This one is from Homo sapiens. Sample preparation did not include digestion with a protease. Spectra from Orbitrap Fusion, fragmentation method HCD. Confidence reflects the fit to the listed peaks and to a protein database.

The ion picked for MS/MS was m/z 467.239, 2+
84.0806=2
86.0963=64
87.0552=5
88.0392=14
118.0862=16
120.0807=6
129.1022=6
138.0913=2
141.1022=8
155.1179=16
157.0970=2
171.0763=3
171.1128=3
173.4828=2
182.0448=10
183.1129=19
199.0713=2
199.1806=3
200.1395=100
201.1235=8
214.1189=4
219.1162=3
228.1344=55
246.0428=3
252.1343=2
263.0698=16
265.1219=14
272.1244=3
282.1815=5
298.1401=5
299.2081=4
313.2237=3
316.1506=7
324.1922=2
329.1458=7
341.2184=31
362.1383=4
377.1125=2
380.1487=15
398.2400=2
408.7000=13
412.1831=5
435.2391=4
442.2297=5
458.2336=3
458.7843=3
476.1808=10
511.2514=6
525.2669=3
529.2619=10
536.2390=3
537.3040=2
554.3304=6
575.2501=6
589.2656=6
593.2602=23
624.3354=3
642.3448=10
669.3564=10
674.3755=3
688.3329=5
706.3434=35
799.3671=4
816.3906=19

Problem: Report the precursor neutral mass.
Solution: 932.463 Da [(m/z − 1.00728) × 2].

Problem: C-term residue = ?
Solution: V = valine.

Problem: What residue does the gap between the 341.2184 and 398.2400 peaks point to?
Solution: For a gap of 57.0216, the match is glycine (G), with residue mass 57.0215.

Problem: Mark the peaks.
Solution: 118.0862 [y(1) +V] | 265.1219 [y(2) +M[+15.9949]] | 380.1487 [y(3) +D] | 536.2390 [y(5) +GV] | 593.2602 [y(6) +G] | 706.3434 [y(7) +I] | 228.1344 [b(2) +NL] | 341.2184 [b(3) +I] | 398.2400 [b(4) +G] | 554.3304 [b(6) +GV] | 669.3564 [b(7) +D] | 816.3906 [b(8) +M[+15.9949]] | 201.1235 [y(2)-CH4SO] | 316.1506 [y(3)-CH4SO] | 362.1383 [y(3)-H2O] | 529.2619 [y(6)-CH4SO] | 575.2501 [y(6)-H2O] | 642.3448 [y(7)-CH4SO] | 688.3329 [y(7)-H2O] | 324.1922 [b(3)-NH3] | 537.3040 [b(6)-NH3] | 799.3671 [b(8)-NH3] | 87.0552 [a(1)] | 200.1395 [a(2)] | 313.2237 [a(3)] | 435.2391 [p-CH4SO++] | 458.2336 [p-H2O++] | 129.1022 [int GV-CO] | 157.0970 [int GV] | 171.1128 [int IG] | 214.1189 [int GGV] | 263.0698 [int DM[+15.9949]] | 272.1244 [int GVD] | 329.1458 [int GGVD] | 86.0963 [L/I immonium] | 88.0392 [D immonium]

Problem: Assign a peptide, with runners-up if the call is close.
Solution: NLIGGVDM[+15.9949]V - 0.99

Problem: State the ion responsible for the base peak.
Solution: The annotation at m/z 200.1395 is a(2), which stands for the first 2 residues (NL), charge 1+, minus CO.

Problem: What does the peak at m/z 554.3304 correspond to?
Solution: m/z 554.3304, ion b(6), the first 6 residues (NLIGGV), charge 1+.

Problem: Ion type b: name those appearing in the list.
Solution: b2, b3, b4, b6, b7 and b8.

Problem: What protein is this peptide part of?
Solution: Fatty acid synthase (FASN, P49327), residues 25 to 33.